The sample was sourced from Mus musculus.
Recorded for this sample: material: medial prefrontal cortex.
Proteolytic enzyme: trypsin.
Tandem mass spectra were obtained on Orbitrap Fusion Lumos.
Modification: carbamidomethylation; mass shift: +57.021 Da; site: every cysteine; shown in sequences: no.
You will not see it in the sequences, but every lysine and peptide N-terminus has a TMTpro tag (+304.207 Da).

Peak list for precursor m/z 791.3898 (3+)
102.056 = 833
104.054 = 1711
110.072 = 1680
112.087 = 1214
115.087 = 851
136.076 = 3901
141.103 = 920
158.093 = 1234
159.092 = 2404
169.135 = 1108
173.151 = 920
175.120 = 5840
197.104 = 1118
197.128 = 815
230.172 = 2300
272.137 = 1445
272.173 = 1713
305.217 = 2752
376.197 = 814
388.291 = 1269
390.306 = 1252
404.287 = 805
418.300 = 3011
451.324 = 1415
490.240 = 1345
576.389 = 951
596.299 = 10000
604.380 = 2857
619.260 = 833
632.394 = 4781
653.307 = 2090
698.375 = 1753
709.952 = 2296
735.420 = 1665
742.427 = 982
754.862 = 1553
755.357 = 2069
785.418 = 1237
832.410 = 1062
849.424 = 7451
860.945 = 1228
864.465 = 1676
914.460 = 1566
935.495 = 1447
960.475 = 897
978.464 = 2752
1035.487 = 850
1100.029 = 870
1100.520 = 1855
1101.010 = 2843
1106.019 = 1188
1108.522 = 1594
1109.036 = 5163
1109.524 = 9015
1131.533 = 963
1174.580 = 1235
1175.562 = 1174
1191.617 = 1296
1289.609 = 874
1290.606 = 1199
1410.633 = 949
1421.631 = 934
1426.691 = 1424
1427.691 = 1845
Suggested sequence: LWMEAMDGREPVYNSNR
Confidence: very high, 99%
Modifications: only the fixed ones
Chemical formula: C96[13C]7H159N27[15N]2O31S2
Precursor error: +4.3 ppm
Matched intensity: 47%
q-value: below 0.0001
Protein: Rho GTPase-activating protein 26 (Arhgap26, Q6ZQ82)
Species: Mus musculus
Precursor neutral mass: 2371.148 Da
Order taken from the database: M6-D7, G8-R9, P11-V12, S15-N16
Marked peaks: {"imm. E": 102.056, "imm. M": 104.054, "imm. R-NH3": 112.087, "imm. Y": 136.076, "y1-NH3": 158.093, "imm. W": 159.092, "int(PV-CO)": 169.135, "y1": 175.120, "int(PV)": 197.128, "y2-NH3": 272.137, "cleaved tag": 305.217, "y3": 376.197, "a1": 390.306, "b1": 418.300, "y4": 490.240, "a2": 576.389, "y10 2+": 596.299, "b2": 604.380, "y5": 653.307, "b3": 735.420, "y7": 849.424, "b4": 864.465, "b5": 935.495, "y8": 978.464}